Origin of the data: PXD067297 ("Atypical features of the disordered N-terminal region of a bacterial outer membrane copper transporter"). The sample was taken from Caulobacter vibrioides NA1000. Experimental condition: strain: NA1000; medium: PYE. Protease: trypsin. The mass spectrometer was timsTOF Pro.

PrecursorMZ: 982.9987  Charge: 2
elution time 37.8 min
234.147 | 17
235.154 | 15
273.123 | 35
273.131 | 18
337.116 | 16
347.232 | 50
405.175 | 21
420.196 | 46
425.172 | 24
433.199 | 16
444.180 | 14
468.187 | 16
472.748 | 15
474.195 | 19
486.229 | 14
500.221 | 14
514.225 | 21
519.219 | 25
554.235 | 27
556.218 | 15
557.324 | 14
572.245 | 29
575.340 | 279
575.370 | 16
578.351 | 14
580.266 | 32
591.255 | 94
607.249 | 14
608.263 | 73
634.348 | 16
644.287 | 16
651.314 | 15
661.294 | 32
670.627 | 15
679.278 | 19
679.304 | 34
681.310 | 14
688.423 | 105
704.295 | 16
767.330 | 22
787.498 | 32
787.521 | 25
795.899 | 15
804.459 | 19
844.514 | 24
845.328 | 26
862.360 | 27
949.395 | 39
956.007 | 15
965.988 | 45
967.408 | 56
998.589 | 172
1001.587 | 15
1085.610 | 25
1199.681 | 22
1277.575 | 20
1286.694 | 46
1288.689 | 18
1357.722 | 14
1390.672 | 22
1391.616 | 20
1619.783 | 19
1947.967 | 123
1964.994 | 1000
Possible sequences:
  GGSASTFASNSPGGVIN(deam)LISK (tentative)
  GGSASTFASNSPGGVIN(deam)LLSK (tentative)
These differ only by I and L, which have the same mass.
Observed mass: 1963.983 Da
Peak annotations, assuming the first: y(2) at 234.15, b(4) at 273.12, y(3) at 347.23, y(5)-H2O at 557.32, y(5) at 575.34, b(7) at 608.26, a(8) at 651.31, b(8)-H2O at 661.29, b(8) at 679.30, y(6) at 688.42, y(7) at 787.50, y(8) at 844.51, b(10)-H2O at 862.36, b(11)-H2O at 949.40, b(11) at 967.41, y(10) at 998.59, y(11) at 1085.61, y(12) at 1199.68, b(15) at 1277.58, y(13) at 1286.69, y(14) at 1357.72, b(16) at 1390.67, precursor at 1964.99